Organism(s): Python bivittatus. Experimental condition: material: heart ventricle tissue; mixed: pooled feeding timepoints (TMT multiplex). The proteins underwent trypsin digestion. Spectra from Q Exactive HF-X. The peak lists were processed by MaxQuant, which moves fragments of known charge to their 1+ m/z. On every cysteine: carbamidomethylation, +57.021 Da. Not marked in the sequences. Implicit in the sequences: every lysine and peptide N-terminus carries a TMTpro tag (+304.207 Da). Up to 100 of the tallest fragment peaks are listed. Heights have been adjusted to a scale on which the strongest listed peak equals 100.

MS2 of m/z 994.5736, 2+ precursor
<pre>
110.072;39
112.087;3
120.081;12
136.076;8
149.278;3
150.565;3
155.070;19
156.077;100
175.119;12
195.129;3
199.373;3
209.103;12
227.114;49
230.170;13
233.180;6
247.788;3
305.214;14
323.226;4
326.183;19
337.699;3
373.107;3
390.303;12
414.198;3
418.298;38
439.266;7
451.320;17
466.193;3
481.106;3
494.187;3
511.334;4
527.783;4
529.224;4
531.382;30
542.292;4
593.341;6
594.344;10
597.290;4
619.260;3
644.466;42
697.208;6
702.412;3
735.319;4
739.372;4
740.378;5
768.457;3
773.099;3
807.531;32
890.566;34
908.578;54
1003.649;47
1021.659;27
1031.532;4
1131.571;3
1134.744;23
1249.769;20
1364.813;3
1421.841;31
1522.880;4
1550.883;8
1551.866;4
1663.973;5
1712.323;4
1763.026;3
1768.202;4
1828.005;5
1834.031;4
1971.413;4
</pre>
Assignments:
- 110.072: imm. H
- 136.076: imm. Y
- 156.077: y1
- 209.103: y2-H2O
- 227.114: y2
- 305.214: cleaved tag
- 326.183: y3
- 390.303: a1
- 414.198: internal NGEL
- 418.298: b1
- 439.266: y4
- 531.382: b2
- 644.466: b3
- 739.372: y7
- 807.531: b4
- 890.566: b5-H2O
- 908.578: b5
- 1003.649: b6-H2O
- 1021.659: b6
- 1134.744: b7
- 1249.769: b8
Likeliest peptide: LLLYTILDNGELVAH
ID confidence: 0.99
Next best: none
Mods: only the fixed ones | Theoretical neutral mass: 1987.1315 Da | Error: +0.6 ppm | Bonds covered: 12 of 14 | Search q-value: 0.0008 | Species: Python bivittatus | Residues the ladder does not order: N9-E11